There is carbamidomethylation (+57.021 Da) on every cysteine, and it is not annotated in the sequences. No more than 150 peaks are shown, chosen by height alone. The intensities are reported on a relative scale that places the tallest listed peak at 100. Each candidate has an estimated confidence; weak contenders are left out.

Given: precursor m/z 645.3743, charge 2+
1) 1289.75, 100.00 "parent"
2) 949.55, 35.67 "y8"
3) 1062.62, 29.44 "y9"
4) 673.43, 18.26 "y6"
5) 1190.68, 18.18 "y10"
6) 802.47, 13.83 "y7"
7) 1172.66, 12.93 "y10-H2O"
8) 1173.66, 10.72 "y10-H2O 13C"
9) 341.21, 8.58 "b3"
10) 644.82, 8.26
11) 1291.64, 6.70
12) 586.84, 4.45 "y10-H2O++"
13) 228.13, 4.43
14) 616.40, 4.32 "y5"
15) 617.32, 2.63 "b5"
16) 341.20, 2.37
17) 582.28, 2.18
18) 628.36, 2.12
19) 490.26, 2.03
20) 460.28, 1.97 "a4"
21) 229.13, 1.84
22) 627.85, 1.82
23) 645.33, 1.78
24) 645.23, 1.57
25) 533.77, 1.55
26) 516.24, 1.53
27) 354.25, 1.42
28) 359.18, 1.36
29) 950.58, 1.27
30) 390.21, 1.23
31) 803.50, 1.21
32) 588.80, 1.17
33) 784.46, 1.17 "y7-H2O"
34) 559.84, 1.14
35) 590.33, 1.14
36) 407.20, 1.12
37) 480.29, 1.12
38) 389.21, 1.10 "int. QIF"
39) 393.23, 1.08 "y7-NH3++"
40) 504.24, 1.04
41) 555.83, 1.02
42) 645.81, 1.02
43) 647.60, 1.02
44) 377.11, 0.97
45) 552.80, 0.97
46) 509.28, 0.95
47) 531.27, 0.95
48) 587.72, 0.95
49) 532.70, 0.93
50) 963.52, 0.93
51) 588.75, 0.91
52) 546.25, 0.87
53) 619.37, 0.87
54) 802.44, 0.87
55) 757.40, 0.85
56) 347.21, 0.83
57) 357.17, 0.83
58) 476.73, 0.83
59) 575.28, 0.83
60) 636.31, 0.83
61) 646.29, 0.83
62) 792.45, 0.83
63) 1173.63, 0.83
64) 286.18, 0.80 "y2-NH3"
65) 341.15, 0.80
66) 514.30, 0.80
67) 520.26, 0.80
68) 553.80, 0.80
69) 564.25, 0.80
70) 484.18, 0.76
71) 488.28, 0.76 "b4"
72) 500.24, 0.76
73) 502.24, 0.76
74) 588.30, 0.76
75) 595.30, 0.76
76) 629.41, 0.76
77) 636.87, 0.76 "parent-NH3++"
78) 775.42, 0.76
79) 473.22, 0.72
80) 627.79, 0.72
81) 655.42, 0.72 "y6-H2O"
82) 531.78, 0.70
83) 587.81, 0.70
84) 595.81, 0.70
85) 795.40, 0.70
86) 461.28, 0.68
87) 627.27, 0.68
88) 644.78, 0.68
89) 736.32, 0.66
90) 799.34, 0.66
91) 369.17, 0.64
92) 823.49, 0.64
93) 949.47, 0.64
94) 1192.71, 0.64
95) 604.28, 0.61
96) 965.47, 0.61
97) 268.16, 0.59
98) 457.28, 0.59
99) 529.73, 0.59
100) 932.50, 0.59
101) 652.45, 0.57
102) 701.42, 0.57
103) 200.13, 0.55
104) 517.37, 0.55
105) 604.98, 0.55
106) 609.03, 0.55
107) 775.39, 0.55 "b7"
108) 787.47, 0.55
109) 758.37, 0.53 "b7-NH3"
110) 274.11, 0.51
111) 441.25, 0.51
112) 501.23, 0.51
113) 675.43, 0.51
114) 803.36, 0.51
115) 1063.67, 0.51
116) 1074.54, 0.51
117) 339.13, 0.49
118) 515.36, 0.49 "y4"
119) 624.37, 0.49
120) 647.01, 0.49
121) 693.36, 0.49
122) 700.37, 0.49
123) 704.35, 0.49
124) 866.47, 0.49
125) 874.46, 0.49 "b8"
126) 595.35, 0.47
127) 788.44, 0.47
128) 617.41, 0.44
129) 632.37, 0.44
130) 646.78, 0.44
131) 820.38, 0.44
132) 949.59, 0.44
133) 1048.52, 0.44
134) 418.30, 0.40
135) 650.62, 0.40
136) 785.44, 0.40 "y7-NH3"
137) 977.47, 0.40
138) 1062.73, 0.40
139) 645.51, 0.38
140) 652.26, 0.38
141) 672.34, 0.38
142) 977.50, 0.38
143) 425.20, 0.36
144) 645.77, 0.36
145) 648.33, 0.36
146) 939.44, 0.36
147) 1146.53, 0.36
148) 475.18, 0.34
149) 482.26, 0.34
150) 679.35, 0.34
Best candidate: VQIFEGTVLKR - almost certain
Mods: none | Chemical formula: C59H100N16O16 | Calculated mass: 1288.7503 Da | Explained intensity: 70% | Cleavages seen: 8 of 10 | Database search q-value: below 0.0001

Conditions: Proteins were subjected to digestion with trypsin.